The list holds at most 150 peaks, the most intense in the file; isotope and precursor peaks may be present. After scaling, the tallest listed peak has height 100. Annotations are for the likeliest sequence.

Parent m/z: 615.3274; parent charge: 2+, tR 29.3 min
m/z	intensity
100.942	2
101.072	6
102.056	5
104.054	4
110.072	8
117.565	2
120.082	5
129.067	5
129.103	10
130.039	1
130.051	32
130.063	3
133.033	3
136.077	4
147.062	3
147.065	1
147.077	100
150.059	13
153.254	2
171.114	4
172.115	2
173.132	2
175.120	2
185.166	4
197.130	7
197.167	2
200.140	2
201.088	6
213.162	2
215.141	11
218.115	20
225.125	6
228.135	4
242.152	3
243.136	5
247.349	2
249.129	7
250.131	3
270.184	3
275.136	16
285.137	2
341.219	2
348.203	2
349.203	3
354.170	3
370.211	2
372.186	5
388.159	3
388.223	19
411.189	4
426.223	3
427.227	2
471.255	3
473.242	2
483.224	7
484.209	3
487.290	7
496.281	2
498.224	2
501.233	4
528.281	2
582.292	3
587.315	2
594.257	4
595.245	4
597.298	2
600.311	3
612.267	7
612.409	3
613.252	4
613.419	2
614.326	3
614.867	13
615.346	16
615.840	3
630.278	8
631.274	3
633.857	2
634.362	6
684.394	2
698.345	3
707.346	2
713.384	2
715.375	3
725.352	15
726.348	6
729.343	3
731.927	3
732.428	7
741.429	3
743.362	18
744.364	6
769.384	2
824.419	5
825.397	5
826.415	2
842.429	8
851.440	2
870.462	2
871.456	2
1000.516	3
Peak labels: 147.077 [y1]; 130.051 [y1-NH3]; 218.115 [y2]; 388.223 [y4]; 743.362 [b7]; 275.136 [y3]; 725.352 [b7-H2O]; 215.141 [a2]; 630.278 [b6]; 842.429 [b8]; 612.267 [b6-H2O]; 487.290 [y5]; 201.088 [y2-NH3]; 101.072 [imm Q]; 225.125 [b2-H2O]; 744.364 [b7 13C]; 129.067 [y1-H2O]; 102.056 [a1]; 243.136 [b2]; 824.419 [b8-H2O]; 825.397 [b8-NH3]; 171.114 [LG internal]; 228.135 [NI internal]; 613.252 [b6-NH3]; 185.166 [IV-CO internal]; 411.189 [b4-H2O]; 270.184 [VLG internal]; 242.152 [LGA internal]; 354.170 [b3-H2O]; 498.224 [b5-H2O]; 200.140 [NI-CO internal]; 213.162 [IV internal]; 341.219 [VLGA internal]; 370.211 [y4-H2O]
Putative IDs:
1. ELEGSNIVLGAQ (99%)
Formula: C52H88N14O20
Calculated monoisotopic mass: 1228.6299 Da
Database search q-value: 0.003
Protein match: Triosephosphate isomerase (tpiA, A0A1M6C4Q7)
Measured neutral mass: 1228.640 Da
Cleavage: one end was not made by the enzyme
Residues whose order the peaks leave open: E1-L2, E3-N6

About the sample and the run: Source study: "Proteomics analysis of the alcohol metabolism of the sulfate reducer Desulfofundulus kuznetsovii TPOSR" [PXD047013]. Sample from Desulfofundulus sp. TPOSR. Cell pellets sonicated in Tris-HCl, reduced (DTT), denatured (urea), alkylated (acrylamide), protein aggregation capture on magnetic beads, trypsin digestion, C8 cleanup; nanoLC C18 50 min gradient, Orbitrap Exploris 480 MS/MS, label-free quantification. Sample conditions: strain: TPOSR (DSM 110707); genome: GCF_011393055.1; material: cells; treatment: methanol (20 mM) as electron donor; time: mid-exponential phase. The peptides come from proteins digested with trypsin. Fragmentation by HCD; spectra measured on Orbitrap Exploris 480.